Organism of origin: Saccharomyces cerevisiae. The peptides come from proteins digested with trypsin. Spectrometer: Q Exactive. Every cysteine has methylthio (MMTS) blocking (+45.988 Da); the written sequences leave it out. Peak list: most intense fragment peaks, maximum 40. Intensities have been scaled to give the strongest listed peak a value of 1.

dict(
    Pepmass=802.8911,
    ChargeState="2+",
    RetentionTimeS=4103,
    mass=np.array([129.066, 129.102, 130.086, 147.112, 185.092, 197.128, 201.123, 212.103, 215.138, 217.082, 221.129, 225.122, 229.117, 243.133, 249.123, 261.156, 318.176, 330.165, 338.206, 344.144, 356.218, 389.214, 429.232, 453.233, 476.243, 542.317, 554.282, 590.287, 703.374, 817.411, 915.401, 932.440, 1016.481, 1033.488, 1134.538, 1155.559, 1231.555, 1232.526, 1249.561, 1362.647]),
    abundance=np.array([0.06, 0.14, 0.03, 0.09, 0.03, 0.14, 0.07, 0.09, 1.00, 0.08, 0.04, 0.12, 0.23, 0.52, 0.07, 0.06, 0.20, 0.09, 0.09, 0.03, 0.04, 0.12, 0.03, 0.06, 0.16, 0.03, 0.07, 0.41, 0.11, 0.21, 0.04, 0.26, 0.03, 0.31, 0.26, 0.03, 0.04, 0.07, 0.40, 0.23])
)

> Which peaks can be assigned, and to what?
{"y1": 147.112, "y2": 261.156, "y3": 318.176, "y4": 389.214, "y5": 476.243, "y6": 590.287, "y7": 703.374, "y8": 817.411, "y9": 932.440, "y10": 1033.488, "y11": 1134.538, "y12": 1249.561, "y13": 1362.647, "b2": 243.133, "b3": 356.218, "y1-H2O": 129.102, "y1-NH3": 130.086, "y12-H2O": 1231.555, "y12-NH3": 1232.526, "b2-H2O": 225.122, "b3-H2O": 338.206, "b4-H2O": 453.233, "b5-H2O": 554.282, "a2": 215.138, "int. AG": 129.066, "int. LD-CO": 201.123, "int. DT": 217.082, "int. LD": 229.117, "int. LDT": 330.165}

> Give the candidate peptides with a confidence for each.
{"EILDTTDNINSAGNK": "99%"}

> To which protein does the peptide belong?
Vacuole transporter chaperone complex subunit 5 (VTC5, P38966), residues 306 to 320.

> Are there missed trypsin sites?
Count: 0.

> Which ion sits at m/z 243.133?
The ion at m/z 243.133 is b2, corresponding to the first 2 residues (EI), charge 1+.

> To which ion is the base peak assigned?
m/z 215.138 = a2; the first 2 residues (EI), charge 1+, minus CO.